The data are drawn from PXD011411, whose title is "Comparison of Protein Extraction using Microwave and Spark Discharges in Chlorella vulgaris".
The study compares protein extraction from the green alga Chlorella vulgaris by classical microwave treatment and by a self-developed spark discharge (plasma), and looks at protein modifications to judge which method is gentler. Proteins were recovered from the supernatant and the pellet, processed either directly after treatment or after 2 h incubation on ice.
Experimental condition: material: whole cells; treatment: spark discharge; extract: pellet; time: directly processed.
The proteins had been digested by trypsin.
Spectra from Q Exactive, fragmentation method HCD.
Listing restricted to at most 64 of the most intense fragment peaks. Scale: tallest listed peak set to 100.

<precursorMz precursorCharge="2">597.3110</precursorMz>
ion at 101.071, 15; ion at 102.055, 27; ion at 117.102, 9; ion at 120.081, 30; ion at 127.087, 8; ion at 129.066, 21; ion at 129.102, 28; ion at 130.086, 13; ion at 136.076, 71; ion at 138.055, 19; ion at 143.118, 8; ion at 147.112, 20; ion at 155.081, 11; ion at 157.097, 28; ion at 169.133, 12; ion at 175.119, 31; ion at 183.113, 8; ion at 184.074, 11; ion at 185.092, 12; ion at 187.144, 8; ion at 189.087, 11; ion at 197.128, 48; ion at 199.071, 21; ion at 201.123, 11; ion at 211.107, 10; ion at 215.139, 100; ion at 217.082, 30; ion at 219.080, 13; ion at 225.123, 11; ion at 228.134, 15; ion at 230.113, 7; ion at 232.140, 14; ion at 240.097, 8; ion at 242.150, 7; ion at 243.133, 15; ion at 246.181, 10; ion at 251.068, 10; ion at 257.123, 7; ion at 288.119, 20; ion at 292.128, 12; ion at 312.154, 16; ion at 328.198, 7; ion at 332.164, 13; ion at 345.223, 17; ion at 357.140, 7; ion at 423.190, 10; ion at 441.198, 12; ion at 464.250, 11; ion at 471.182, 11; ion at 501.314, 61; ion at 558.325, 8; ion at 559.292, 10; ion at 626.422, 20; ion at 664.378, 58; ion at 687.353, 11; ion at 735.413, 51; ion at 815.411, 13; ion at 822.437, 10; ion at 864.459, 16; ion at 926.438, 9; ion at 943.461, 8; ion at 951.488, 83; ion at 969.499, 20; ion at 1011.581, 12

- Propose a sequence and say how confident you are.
  1. EISEAYGVLGR [99%]

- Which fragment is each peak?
  175.12,y1+
232.14,y2+
345.22,y3+
501.31,y5+
664.38,y6+
735.41,y7+
864.46,y8+
951.49,y9+
243.13,b2+
328.20,y3-NH3+
225.12,b2-H2O+
312.15,b3-H2O+
441.20,b4-H2O+
102.06,a1+
215.14,a2+
129.10,int(GV-CO)
157.10,int(GV)
183.11,int(IS-H2O)
189.09,int(SE-CO)
199.07,int(SE-H2O)
201.12,int(IS)
217.08,int(SE)
288.12,int(SEA)
292.13,int(AYG)
136.08,Y immonium

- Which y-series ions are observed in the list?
  y1, y2, y3, y5, y6, y7, y8 and y9.